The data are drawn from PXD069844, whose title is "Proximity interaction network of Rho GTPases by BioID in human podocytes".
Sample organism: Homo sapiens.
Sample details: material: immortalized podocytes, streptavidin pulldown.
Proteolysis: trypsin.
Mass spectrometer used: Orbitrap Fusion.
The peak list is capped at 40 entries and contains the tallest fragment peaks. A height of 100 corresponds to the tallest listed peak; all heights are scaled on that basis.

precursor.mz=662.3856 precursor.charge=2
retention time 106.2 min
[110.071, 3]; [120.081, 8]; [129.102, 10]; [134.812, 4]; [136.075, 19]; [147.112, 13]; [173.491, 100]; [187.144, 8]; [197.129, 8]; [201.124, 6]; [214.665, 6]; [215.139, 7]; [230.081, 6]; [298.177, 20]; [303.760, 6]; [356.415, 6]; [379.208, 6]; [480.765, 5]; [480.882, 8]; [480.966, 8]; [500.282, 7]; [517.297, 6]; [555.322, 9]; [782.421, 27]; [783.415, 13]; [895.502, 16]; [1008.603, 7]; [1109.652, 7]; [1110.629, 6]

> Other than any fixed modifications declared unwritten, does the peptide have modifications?
Nope.

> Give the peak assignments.
* 147.112 = y1
* 517.297 = y4
* 782.421 = y6
* 895.502 = y7
* 1008.603 = y8
* 1109.652 = y9
* 555.322 = y9^2
* 215.139 = b2
* 129.102 = y1-H2O
* 197.129 = b2-H2O
* 298.177 = b3-H2O
* 187.144 = a2
* 379.208 = internal IHQ
* 110.071 = imm H

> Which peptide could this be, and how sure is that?
LTTLIHQLQEK
Certainty: almost certain, 99%
Next best: nothing close

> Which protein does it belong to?
Kinectin (KTN1, Q86UP2), residues 327 to 337.

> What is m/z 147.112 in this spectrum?
m/z 147.112 is assigned as y1, that is, the last residue (K), charge 1+.

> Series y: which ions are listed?
y1, y4, y6, y7, y8 and y9.

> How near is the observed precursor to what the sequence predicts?
Theoretical m/z 662.3852; mass error +0.6 ppm.